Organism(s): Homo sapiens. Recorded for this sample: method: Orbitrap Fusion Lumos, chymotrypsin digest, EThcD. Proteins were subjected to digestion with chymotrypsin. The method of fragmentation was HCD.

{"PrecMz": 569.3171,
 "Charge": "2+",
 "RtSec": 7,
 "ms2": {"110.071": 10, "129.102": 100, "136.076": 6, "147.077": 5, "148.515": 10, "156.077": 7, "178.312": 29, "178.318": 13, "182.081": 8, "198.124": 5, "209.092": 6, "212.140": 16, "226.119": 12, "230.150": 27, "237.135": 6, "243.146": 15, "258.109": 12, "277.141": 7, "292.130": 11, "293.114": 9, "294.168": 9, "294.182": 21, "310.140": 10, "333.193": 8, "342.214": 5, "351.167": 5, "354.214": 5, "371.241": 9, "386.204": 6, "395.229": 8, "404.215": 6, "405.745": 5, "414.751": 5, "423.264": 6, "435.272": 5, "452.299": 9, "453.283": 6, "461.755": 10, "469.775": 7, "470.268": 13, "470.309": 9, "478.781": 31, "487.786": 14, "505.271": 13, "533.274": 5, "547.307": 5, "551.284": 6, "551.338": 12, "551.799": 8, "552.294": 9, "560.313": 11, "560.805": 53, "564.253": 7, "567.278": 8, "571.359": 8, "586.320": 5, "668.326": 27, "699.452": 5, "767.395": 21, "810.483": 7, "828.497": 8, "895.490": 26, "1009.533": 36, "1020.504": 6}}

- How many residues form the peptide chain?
  9 amino acid residues.

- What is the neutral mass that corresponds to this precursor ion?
  From (m/z − 1.00728) × 2 we get 1136.620 Da.

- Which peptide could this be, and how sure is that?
  1) KNKVTKEQY [0.99]

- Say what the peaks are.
  imm. Y (136.076); y1 (182.081); int. TK-H2O (212.140); b2-NH3 (226.119); int. TK (230.150); b2 (243.146); int. EQ (258.109); y2-H2O (292.130); y2-NH3 (293.114); y2 (310.140); int. NKV (342.214); b3-NH3 (354.214); b3 (371.241); int. KEQ (386.204); b7-H2O²⁺ (405.745); b7²⁺ (414.751); b4-H2O (452.299); b4-NH3 (453.283); b8-H2O²⁺ (469.775); b8-NH3²⁺ (470.268); b4 (470.309); b8²⁺ (478.781); y8²⁺ (505.271); precursor-H2O²⁺ (560.313); precursor-NH3²⁺ (560.805); y4 (567.278); b5 (571.359); y5 (668.326); b6 (699.452); y6 (767.395); b7-H2O (810.483); b7 (828.497); y7 (895.490); y8 (1009.533)

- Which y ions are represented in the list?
  y1, y2, y4, y5, y6, y7 and y8.

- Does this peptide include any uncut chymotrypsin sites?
  None present.